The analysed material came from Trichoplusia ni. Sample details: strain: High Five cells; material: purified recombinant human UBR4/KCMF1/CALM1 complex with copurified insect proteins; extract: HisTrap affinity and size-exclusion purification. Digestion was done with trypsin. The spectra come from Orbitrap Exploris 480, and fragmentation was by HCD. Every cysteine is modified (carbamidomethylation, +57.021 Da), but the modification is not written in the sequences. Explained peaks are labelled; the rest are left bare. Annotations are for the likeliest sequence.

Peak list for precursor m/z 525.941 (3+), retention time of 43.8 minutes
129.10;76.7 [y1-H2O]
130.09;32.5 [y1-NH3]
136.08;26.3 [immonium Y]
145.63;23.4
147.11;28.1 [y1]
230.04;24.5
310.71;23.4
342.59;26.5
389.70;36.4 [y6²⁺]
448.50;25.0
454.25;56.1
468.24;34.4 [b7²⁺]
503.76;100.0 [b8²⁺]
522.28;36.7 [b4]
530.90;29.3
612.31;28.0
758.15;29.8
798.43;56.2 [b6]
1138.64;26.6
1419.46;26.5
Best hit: IDRHLYHALYM[+15.9949]K
Conf.: 90%
Molecular formula: C72H110N20O18S | Intensity explained: 57% | Backbone bonds with an ion: 5 of 11 | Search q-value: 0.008 | Organism: Trichoplusia ni | Neutral mass: 1574.801 Da